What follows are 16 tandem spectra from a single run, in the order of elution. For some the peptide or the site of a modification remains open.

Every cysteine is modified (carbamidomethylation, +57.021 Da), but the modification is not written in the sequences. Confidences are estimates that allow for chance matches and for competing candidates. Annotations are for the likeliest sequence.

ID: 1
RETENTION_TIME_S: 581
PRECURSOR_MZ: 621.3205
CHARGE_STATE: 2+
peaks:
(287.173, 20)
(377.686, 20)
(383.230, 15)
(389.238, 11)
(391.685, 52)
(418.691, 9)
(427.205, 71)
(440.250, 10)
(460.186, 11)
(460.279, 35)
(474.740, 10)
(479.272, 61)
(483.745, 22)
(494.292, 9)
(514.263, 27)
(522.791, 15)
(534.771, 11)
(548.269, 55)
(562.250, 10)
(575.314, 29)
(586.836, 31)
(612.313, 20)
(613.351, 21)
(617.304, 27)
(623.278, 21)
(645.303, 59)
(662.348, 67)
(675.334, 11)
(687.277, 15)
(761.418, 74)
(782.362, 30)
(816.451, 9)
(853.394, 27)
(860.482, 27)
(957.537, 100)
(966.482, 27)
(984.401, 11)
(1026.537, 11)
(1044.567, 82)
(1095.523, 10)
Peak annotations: 389.24 -> y3, 391.69 -> b6++, 418.69 -> b7-NH3++, 427.21 -> b7++, 460.28 -> y4, 474.74 -> b8-H2O++, 483.75 -> b8++, 514.26 -> b4, 548.27 -> b9++, 612.31 -> parent-H2O++, 617.30 -> a5, 645.30 -> b5, 782.36 -> b6, 853.39 -> b7, 966.48 -> b8, 1095.52 -> b9
Top candidate: RVEEMHALEK
Assignment confidence: 98%
Also possible: none close
Mass error: +2.4 ppm
Explained intensity: 42%

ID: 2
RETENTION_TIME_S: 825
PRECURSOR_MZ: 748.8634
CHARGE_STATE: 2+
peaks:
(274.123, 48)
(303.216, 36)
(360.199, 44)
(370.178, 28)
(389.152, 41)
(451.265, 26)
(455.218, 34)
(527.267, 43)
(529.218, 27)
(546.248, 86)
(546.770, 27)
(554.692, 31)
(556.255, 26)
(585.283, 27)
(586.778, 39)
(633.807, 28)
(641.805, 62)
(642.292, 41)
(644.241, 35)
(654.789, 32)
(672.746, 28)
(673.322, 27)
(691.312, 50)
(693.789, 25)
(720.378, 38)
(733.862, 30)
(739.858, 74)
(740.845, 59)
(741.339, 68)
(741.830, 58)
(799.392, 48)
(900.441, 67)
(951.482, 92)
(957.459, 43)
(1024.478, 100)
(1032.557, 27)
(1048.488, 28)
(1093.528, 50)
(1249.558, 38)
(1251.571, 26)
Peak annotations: 529.22 -> b5-NH3, 546.25 -> b5, 739.86 -> parent-H2O++, 900.44 -> b9, 951.48 -> y9, 957.46 -> b10, 1249.56 -> b12
Top candidate: TCAGRPGSLGYETK
Assignment confidence: 90%
Also possible: none close
Mass error: +2.2 ppm
Explained intensity: 25%

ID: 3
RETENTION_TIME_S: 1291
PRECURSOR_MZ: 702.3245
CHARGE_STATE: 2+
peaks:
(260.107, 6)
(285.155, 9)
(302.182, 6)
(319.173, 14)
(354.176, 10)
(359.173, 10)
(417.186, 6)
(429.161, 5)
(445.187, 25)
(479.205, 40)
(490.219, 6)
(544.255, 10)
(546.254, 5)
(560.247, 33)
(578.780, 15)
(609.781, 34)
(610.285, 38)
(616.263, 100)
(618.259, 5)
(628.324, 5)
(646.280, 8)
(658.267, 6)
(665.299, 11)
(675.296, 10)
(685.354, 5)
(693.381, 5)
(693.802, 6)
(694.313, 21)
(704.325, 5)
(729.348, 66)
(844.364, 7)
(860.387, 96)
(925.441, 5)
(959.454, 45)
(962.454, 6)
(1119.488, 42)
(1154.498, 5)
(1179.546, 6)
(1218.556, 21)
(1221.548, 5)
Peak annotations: 260.11 -> internal VC, 285.16 -> b3, 319.17 -> y3, 359.17 -> internal VCV, 445.19 -> b4, 479.21 -> y4, 490.22 -> internal VCVM, 544.26 -> b5, 560.25 -> y9++, 609.78 -> y10++, 610.29 -> y10++ 13C, 616.26 -> y5, 658.27 -> b6-NH3, 665.30 -> y11-NH3++, 675.30 -> b6, 693.80 -> parent-NH3++, 729.35 -> y6, 860.39 -> y7, 925.44 -> b8, 959.45 -> y8, 1119.49 -> y9, 1218.56 -> y10
Top candidate: GQVCVMIHCGSR
Assignment confidence: 99%
Also possible: none close
Mass error: +5.4 ppm
Explained intensity: 83%

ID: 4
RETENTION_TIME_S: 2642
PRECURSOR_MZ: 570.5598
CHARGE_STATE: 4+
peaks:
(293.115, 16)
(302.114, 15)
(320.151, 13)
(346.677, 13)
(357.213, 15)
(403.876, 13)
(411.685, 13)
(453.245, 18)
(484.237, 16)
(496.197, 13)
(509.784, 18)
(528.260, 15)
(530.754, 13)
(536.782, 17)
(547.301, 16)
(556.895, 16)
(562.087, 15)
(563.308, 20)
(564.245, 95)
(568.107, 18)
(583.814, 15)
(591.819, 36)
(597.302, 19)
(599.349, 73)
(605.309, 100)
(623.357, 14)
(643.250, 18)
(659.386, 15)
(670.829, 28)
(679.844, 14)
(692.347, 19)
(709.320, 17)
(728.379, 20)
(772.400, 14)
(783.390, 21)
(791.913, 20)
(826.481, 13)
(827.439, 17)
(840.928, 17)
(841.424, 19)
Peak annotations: 293.12 -> internal YE, 403.88 -> b10+++, 453.25 -> internal PNIQ, 528.26 -> b9-NH3++, 536.78 -> b9++, 564.25 -> b4, 599.35 -> y5, 605.31 -> b10++, 670.83 -> b11++, 826.48 -> y7, 840.93 -> b14++, 841.42 -> b14++ 13C
Top candidate: RYEDVRPVGHMIQVPNIQK
Assignment confidence: 90%
Also possible: none close
Mass error: +4.2 ppm
Explained intensity: 47%

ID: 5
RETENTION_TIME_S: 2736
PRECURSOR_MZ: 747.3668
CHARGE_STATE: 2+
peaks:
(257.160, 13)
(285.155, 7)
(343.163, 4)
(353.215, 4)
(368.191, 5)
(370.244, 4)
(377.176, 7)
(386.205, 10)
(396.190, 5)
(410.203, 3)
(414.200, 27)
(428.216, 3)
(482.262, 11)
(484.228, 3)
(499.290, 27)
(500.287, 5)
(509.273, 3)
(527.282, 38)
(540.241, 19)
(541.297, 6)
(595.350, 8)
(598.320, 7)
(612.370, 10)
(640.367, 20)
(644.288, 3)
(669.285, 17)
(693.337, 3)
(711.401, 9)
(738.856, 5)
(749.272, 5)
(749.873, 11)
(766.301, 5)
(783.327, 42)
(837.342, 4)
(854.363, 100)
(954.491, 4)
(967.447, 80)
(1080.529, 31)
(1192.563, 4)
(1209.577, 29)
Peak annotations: 257.16 -> a4, 285.16 -> b4, 343.16 -> internal GGVE, 377.18 -> y3, 386.21 -> a5, 396.19 -> b5-H2O, 414.20 -> b5, 428.22 -> internal IANE, 484.23 -> y8++, 499.29 -> a6, 509.27 -> b6-H2O, 527.28 -> b6, 540.24 -> y4, 612.37 -> a7, 640.37 -> b7, 669.29 -> y5, 711.40 -> b8, 738.86 -> parent-NH3++, 766.30 -> y6-NH3, 783.33 -> y6, 837.34 -> y7-NH3, 854.36 -> y7, 954.49 -> b10, 967.45 -> y8, 1080.53 -> y9, 1192.56 -> y10-NH3, 1209.58 -> y10
Top candidate: AGGVEIIANEYSDR
Assignment confidence: 99%
Also possible: none close
Mass error: +2.2 ppm
Explained intensity: 87%

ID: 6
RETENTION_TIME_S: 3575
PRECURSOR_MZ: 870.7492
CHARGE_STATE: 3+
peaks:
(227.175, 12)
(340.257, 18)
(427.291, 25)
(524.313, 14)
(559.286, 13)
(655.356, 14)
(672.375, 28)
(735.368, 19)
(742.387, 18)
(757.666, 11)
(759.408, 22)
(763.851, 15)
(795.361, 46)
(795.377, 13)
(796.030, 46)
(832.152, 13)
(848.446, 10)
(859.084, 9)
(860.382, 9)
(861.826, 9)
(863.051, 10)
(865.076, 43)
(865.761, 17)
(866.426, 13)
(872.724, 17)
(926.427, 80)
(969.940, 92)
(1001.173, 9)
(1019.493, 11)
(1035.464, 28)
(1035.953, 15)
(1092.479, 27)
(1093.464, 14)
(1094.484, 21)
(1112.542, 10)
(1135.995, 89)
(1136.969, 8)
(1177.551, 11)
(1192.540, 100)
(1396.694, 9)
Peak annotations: 227.18 -> b2, 340.26 -> b3, 427.29 -> b4, 524.31 -> b5-NH3, 655.36 -> b6-NH3, 672.38 -> b6, 735.37 -> y6, 742.39 -> b7-NH3, 757.67 -> y20+++, 759.41 -> b7, 795.36 -> y21+++, 848.45 -> y7, 865.08 -> parent-NH3+++, 926.43 -> y16++, 969.94 -> y17++, 1035.46 -> y18++, 1092.48 -> y19++, 1136.00 -> y20++, 1192.54 -> y21++
Top candidate: LIISNMSPNDEGNYDVITESDRK
Assignment confidence: 90%
Also possible: none close
Mass error: -0.8 ppm
Explained intensity: 70%

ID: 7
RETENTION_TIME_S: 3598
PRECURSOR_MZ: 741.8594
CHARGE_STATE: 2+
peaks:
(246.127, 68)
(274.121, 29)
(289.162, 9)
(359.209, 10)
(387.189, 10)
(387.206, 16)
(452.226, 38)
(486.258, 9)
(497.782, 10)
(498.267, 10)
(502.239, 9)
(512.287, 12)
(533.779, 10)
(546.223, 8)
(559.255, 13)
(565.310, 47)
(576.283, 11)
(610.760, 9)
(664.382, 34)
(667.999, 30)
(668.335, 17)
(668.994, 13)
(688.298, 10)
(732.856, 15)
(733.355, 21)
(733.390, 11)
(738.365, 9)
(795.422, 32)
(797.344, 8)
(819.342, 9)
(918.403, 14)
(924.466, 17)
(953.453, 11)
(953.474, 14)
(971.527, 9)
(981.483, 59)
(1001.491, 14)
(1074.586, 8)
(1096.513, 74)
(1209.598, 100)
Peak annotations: 246.13 -> a2, 274.12 -> b2, 289.16 -> y2, 359.21 -> a3, 387.21 -> b3, 452.23 -> y3, 502.24 -> b4, 559.26 -> b5, 565.31 -> y4, 664.38 -> y5, 688.30 -> b6, 732.86 -> parent-H2O++, 733.36 -> parent-NH3++, 795.42 -> y6, 819.34 -> b7, 918.40 -> b8, 924.47 -> y7, 981.48 -> y8, 1096.51 -> y9, 1209.60 -> y10
Top candidate: CIIDGEMVIYNR
Assignment confidence: 99%
Also possible: none close
Mass error: +2.4 ppm
Explained intensity: 73%

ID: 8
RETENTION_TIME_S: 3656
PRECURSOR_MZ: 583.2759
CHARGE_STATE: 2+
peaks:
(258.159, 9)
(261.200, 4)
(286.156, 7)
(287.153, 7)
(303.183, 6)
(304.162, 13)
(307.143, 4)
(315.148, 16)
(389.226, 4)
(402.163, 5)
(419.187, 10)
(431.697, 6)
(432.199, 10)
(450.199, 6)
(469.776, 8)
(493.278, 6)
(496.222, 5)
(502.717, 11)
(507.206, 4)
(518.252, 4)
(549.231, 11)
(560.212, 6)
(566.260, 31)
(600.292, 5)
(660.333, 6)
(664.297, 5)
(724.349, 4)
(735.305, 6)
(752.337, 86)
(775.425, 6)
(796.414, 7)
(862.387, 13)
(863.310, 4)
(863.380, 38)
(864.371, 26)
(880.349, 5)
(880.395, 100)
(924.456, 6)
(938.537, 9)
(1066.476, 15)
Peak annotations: 258.16 -> a2, 286.16 -> b2, 287.15 -> internal WQ-CO, 304.16 -> y2, 315.15 -> internal WQ, 402.16 -> y3-NH3, 419.19 -> y3, 431.70 -> y6-H2O++, 549.23 -> y4-NH3, 566.26 -> y4, 600.29 -> b4, 735.31 -> y5-NH3, 752.34 -> y5, 862.39 -> b6, 863.38 -> y6-NH3, 880.40 -> y6, 1066.48 -> y7
Top candidate: VWQWFDER
Assignment confidence: 99%
Also possible: none close
Mass error: +1.7 ppm
Explained intensity: 71%

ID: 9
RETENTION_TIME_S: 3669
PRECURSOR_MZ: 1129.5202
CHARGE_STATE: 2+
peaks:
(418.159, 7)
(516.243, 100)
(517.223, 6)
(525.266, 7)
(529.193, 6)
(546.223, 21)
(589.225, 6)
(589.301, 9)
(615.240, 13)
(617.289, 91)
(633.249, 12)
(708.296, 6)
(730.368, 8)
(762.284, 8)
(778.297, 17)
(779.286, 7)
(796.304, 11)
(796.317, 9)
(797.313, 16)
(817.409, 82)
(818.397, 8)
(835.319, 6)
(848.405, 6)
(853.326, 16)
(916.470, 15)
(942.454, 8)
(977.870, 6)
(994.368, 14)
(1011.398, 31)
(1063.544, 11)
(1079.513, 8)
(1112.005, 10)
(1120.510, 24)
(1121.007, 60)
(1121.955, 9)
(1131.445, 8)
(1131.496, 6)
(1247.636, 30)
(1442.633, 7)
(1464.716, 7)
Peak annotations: 418.16 -> b4, 516.24 -> y4, 529.19 -> b5-NH3, 546.22 -> b5, 615.24 -> b6-H2O, 617.29 -> y5, 633.25 -> b6, 730.37 -> y6, 778.30 -> b7-H2O, 779.29 -> b7-NH3, 796.32 -> b7, 817.41 -> y7, 835.32 -> b8-H2O, 848.41 -> y16-NH3++, 853.33 -> b8, 1120.51 -> parent-H2O++, 1121.01 -> parent-NH3++
Top candidate: SDTNQSYGGSPSFISLTPDER
Assignment confidence: 90%
Also possible: none close
Mass error: +5.5 ppm
Explained intensity: 66%

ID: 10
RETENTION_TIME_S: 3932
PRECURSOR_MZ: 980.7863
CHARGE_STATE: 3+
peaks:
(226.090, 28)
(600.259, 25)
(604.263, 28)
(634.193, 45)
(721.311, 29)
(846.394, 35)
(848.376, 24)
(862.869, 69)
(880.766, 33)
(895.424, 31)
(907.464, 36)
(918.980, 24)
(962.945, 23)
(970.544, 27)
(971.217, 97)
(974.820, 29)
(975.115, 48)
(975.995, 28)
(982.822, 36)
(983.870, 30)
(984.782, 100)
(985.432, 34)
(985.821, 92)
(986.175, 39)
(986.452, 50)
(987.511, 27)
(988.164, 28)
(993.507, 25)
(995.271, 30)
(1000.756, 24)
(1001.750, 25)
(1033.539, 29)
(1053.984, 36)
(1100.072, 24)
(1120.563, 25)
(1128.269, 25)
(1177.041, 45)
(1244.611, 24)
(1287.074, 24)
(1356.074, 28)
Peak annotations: 634.19 -> b5, 907.46 -> y18++, 975.12 -> parent-NH3+++, 976.00 -> y19++, 1033.54 -> y11, 1120.56 -> y12
Top candidate: WDCGDNELHAIQFHPSGSLIATGGSDR
Assignment confidence: 60%
Also possible: none close

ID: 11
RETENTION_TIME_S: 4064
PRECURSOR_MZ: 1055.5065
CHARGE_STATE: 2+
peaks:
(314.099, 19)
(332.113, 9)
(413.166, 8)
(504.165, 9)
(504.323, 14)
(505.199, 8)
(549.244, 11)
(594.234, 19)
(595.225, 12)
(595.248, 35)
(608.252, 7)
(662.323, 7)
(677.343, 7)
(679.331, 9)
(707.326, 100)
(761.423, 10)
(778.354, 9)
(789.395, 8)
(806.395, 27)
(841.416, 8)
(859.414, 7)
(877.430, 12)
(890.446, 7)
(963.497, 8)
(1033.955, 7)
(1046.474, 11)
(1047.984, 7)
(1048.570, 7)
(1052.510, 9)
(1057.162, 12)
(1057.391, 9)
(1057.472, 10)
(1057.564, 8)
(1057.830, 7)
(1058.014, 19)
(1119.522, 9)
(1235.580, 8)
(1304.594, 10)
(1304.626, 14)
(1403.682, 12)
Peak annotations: 314.10 -> b3-H2O, 332.11 -> b3, 413.17 -> b4-H2O, 504.32 -> y4, 594.23 -> b5, 679.33 -> a6, 707.33 -> b6, 761.42 -> y6, 806.40 -> b7, 859.41 -> b8-H2O, 877.43 -> b8, 1119.52 -> y9, 1304.63 -> y11, 1403.68 -> y12
Top candidate: ESDVYIVANENDEQMILK
Assignment confidence: 90%
Also possible: none close
Mass error: +2.3 ppm
Explained intensity: 51%

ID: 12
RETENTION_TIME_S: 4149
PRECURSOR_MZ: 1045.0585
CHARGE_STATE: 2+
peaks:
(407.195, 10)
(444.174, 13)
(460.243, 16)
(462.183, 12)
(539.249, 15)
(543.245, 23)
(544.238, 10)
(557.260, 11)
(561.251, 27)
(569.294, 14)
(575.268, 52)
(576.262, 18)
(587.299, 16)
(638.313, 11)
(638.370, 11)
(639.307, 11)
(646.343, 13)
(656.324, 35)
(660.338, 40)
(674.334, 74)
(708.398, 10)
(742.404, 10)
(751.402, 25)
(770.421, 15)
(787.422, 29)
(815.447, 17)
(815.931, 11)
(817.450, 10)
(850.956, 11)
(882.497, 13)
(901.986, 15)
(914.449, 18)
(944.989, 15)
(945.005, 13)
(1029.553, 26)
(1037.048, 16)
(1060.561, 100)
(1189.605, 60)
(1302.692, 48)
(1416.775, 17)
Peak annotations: 407.20 -> y3, 460.24 -> b5, 557.26 -> b6-H2O, 575.27 -> b6, 646.34 -> a7, 656.32 -> b7-H2O, 660.34 -> y6, 674.33 -> b7, 708.40 -> y12++, 787.42 -> b8, 815.45 -> y14++, 850.96 -> y15++, 882.50 -> b9-H2O, 944.99 -> y17++, 1029.55 -> b10, 1060.56 -> y9, 1189.61 -> y10, 1302.69 -> y11
Top candidate: LSSTADVLIEPFRPGVMEK
Assignment confidence: 99%
Also possible: none close
Mass error: +4.7 ppm
Explained intensity: 64%

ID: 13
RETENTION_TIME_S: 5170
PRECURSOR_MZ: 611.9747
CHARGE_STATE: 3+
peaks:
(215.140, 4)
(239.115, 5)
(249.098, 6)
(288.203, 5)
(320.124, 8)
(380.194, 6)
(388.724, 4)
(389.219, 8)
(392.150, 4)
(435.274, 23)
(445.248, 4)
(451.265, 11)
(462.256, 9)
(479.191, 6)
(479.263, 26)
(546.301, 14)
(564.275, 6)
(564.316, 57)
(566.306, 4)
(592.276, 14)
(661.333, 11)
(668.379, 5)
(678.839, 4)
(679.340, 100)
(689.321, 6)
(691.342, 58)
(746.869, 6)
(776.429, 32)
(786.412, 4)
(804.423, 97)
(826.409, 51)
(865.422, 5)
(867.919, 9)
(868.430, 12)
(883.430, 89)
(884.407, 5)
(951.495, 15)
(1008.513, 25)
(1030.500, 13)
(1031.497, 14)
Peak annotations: 288.20 -> y2, 320.12 -> internal GFD, 380.19 -> internal LEH, 435.27 -> y3, 451.27 -> a4, 479.19 -> internal EHPD, 479.26 -> b4, 546.30 -> y4-H2O, 564.32 -> y4, 661.33 -> y5-H2O, 679.34 -> y5, 691.34 -> b6, 746.87 -> y12++, 776.43 -> a7, 786.41 -> b7-H2O, 804.42 -> b7, 826.41 -> y6, 865.42 -> y7-H2O, 867.92 -> y14++, 883.43 -> y7, 951.50 -> b8, 1008.51 -> b9, 1030.50 -> y8, 1031.50 -> y8 13C
Top candidate: VLEHPDIFGFDEFLR
Assignment confidence: 99%
Also possible: none close
Mass error: -4.1 ppm
Explained intensity: 87%

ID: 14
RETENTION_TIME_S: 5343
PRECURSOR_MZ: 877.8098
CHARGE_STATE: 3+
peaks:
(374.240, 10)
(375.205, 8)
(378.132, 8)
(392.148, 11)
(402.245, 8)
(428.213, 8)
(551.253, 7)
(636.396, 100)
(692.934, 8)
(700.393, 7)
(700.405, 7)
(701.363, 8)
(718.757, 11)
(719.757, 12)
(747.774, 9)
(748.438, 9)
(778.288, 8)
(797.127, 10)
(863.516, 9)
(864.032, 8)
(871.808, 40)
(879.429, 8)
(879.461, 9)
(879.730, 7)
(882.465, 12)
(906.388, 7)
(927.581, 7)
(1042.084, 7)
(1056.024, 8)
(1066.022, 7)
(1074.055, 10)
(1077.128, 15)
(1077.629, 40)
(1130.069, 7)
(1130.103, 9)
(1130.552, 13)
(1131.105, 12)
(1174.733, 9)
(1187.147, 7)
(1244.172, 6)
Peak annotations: 374.24 -> y3, 392.15 -> b3, 428.21 -> internal PSDK, 636.40 -> y11++, 692.93 -> y12++, 778.29 -> b7, 863.52 -> y15++, 871.81 -> parent-H2O+++, 906.39 -> b8, 927.58 -> y16++, 1077.13 -> y19++, 1174.73 -> y10
Top candidate: EDFSPSDKPPFLPPHLLNIILNK
Assignment confidence: 90%
Also possible: none close
Mass error: -1.2 ppm
Explained intensity: 46%

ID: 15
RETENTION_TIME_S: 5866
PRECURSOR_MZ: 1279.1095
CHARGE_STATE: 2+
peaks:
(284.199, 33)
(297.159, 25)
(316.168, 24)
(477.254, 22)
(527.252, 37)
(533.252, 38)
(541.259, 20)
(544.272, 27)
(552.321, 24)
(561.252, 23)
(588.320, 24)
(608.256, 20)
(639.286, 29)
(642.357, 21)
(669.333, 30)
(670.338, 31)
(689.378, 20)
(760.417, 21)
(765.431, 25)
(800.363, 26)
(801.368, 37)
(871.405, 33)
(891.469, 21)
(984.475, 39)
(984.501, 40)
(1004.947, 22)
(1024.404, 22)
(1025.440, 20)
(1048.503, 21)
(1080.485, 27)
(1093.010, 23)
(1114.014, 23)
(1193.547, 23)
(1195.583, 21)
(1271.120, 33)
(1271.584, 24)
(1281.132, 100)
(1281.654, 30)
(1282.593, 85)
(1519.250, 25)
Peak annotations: 297.16 -> b4-H2O, 527.25 -> b6-NH3, 544.27 -> b6, 669.33 -> y5, 800.36 -> y6, 871.41 -> y7, 984.50 -> y8
Top candidate: AGSVQTEDQYLFAYLAMMDYIK
Assignment confidence: 60%
Also possible: none close

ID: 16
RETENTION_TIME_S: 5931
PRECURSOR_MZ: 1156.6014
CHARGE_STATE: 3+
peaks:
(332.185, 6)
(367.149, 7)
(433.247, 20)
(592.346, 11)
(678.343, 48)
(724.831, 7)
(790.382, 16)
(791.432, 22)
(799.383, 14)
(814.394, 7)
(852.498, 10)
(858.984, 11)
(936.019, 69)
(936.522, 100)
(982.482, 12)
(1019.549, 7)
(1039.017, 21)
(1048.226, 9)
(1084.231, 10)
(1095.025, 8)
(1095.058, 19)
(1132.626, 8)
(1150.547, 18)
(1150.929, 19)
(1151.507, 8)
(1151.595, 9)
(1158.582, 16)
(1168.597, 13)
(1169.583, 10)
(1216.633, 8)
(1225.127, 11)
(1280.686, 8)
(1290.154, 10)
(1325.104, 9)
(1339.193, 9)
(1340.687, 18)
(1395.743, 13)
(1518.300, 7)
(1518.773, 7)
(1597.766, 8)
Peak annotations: 433.25 -> b4, 592.35 -> internal PGPNIL, 678.34 -> y6, 790.38 -> b14-H2O++, 791.43 -> y7, 799.38 -> b14++, 858.98 -> y15++, 936.02 -> y17++, 936.52 -> y17++ 13C, 1019.55 -> y9, 1095.06 -> b20++, 1132.63 -> y10, 1150.93 -> parent-NH3+++, 1168.60 -> b21++, 1216.63 -> b22-NH3++, 1225.13 -> b22++, 1339.19 -> b24++, 1395.74 -> b25++, 1518.30 -> y27++, 1597.77 -> b14
Top candidate: FALTPLFNHDDPTQPGPNILFLEVLPEFASK
Assignment confidence: 90%
Also possible: none close
Mass error: +0.3 ppm
Explained intensity: 67%

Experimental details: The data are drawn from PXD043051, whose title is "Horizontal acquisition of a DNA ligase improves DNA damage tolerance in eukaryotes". The sample originates from Adineta vaga. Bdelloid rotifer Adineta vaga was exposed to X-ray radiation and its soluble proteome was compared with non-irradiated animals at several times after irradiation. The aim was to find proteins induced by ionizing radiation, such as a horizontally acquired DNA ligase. Sample conditions: material: whole animal soluble protein extract. The peptides come from proteins digested with trypsin. Measured on timsTOF Pro.